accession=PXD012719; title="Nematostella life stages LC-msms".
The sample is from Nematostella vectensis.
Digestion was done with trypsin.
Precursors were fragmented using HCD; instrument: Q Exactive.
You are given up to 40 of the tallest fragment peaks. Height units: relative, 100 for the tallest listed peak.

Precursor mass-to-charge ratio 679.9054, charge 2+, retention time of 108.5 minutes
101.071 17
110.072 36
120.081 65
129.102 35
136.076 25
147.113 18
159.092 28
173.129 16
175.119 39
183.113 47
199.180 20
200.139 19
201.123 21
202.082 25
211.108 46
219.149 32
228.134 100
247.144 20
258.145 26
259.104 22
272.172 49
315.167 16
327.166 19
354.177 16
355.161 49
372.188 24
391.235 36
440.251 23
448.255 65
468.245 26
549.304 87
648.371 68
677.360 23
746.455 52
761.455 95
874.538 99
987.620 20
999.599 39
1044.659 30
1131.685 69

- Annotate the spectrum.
  147.113 y1+, 391.235 y3+, 448.255 y4+, 549.304 y5+, 648.371 y6+, 761.455 y7+, 874.538 y8+, 987.620 y9+, 1131.685 y11+, 228.134 b2+, 315.167 b3+, 372.188 b4+, 129.102 y1-H2O+, 211.108 b2-NH3+, 354.177 b4-H2O+, 355.161 b4-NH3+, 468.245 b5-NH3+, 200.139 a2+, 173.129 int(VT-CO), 183.113 int(VT-H2O), 201.123 int(VT), 202.082 int(NS), 258.145 int(SGL), 259.104 int(NSG), 120.081 F immonium

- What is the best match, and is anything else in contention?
  LNSGLLLVTGPFK
How sure: confident

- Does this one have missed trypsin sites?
  Zero missed sites.

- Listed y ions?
  y1, y3, y4, y5, y6, y7, y8, y9 and y11.

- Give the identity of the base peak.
  m/z 228.134 corresponds to b2+, i.e. the first 2 residues (LN), charge 1+.

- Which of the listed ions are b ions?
  b2, b3 and b4.